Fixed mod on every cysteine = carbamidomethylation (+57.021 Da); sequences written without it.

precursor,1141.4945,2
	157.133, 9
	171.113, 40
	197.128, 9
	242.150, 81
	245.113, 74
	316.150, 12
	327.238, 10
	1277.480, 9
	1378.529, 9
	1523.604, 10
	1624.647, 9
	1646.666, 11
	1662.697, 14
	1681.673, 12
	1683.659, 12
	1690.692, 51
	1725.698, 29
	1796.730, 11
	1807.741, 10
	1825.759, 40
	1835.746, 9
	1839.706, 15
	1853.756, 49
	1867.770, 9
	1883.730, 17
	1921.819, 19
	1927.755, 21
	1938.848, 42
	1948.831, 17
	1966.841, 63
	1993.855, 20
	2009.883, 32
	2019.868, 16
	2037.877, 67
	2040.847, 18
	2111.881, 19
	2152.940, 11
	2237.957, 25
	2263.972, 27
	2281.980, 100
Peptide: GIAISDTTTTFCGTPEYLAPE with a calcium ion in place of two protons (+37.947 Da); the site is not settled (prob. 90%)
Measured neutral mass: 2280.974 Da
Annotation: 171.11 is b2 | 242.15 is b3 | 245.11 is y2 | 316.15 is y3 | 1523.60 is y13 | 1624.65 is y14 | 1662.70 is a16 | 1690.69 is b16 | 1725.70 is y15 | 1825.76 is a17 | 1835.75 is b17-H2O | 1853.76 is b17 | 1927.76 is y17 | 1938.85 is a18 | 1948.83 is b18-H2O | 1966.84 is b18 | 2009.88 is a19 | 2019.87 is b19-H2O | 2037.88 is b19 | 2040.85 is y18 | 2111.88 is y19 | 2281.98 is p

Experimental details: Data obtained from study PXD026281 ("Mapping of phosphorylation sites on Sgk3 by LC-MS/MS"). Species sampled: Homo sapiens. Experimental condition: strain: HEK 293T cells (expression host); material: purified recombinant Sgk3 protein; extract: GluC digest. Peptides were produced with Glu-C as the protease. Measurements were performed with Q Exactive as the instrument. Fragments with a clear isotope pattern were recalculated as singly charged ions.